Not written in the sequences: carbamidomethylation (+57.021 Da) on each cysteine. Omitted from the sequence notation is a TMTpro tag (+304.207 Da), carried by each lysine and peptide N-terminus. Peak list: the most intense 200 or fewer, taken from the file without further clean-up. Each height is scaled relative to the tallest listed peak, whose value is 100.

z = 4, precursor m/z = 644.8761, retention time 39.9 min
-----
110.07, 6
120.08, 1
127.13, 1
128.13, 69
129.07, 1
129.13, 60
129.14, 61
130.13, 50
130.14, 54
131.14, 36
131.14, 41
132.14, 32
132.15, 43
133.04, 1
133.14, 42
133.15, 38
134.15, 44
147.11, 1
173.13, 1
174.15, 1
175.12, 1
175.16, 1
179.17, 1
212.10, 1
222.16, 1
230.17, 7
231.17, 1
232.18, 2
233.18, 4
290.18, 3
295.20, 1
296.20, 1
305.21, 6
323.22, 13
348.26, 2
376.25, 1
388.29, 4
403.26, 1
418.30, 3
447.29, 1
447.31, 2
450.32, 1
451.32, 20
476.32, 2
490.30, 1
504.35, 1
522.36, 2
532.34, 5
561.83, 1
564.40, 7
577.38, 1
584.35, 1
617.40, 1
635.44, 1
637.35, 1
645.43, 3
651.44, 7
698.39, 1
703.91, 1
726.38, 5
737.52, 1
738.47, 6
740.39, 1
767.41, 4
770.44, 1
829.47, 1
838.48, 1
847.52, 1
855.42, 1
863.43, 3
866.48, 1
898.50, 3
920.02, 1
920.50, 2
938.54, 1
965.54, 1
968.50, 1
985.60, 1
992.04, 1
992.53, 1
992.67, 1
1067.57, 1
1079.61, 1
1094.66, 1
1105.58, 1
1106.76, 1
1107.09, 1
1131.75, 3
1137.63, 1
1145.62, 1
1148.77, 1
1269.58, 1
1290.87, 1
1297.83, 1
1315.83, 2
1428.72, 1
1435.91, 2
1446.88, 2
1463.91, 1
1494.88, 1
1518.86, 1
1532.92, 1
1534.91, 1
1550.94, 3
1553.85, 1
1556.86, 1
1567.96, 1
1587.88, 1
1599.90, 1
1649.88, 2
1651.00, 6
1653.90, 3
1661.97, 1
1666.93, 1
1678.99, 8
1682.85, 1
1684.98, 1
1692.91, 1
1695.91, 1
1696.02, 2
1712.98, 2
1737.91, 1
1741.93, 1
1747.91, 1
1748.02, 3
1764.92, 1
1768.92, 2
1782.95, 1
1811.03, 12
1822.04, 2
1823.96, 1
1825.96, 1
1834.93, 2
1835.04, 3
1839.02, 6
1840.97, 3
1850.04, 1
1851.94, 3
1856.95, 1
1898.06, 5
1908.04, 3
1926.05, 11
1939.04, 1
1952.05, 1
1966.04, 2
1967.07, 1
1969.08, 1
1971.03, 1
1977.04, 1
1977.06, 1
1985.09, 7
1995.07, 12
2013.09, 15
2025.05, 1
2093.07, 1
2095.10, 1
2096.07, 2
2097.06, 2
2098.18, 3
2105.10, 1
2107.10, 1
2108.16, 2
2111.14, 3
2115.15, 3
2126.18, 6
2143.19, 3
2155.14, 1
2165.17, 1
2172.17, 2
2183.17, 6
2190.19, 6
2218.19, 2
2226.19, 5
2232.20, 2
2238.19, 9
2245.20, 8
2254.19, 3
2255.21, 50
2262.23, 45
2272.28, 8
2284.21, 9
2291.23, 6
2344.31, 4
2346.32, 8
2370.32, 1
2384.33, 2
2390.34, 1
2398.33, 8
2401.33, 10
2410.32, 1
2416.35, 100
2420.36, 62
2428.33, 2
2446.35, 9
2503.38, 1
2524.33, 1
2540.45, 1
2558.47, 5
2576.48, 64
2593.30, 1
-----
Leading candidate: KGVVRPSMSQCSSLK
Certainty: almost certain
Mods: only the fixed ones; Calculated monoisotopic mass: 2575.4760 Da; Precursor mass error: -0.3 ppm; Share of listed intensity explained: 59%; Backbone bonds with an ion: 11 of 14; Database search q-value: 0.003; Protein's organism: Rattus norvegicus; Neutral mass: 2575.475 Da; Residues whose order the peaks leave open: P6-M8
What each peak is: 128.13 -> tag reporter; 2576.48 -> parent; 129.14 -> tag reporter; 129.13 -> tag reporter; 130.14 -> tag reporter; 130.13 -> tag reporter; 134.15 -> tag reporter; 132.15 -> tag reporter; 133.14 -> tag reporter; 131.14 -> tag reporter; 133.15 -> tag reporter; 131.14 -> tag reporter; 132.14 -> tag reporter; 451.32 -> y_1; 2013.09 -> b_13; 1811.03 -> a_11; 1995.07 -> b_13-H2O; 1926.05 -> b_12; 1678.99 -> b_10; 1985.09 -> a_13; 564.40 -> y_2; 651.44 -> y_3; 1839.02 -> b_11; 738.47 -> y_4; 1651.00 -> a_10; 305.21 -> whole tag; 2126.18 -> b_14; 1898.06 -> a_12; 1550.94 -> b_9; 898.50 -> y_5; 1908.04 -> b_12-H2O; 2098.18 -> a_14; 1131.75 -> b_5-NH3; 2108.16 -> b_14-H2O; 1315.83 -> b_7-NH3; 1435.91 -> a_8; 920.50 -> y_14++; 1446.88 -> b_8-NH3; 133.04 -> C(cam) immonium; 992.67 -> b_4; 1148.77 -> b_5; 920.02 -> b_11++; 737.52 -> b_1; 1463.91 -> b_8; 1532.92 -> b_9-H2O; 1428.72 -> y_10; 1661.97 -> b_10-NH3; 127.13 -> tag reporter; 1782.95 -> y_13

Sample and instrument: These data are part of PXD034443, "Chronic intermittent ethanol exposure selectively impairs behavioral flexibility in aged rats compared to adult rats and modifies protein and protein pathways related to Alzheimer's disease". Species sampled: Rattus norvegicus. Protein cleavage by trypsin. The mass spectrometer was Q Exactive HF.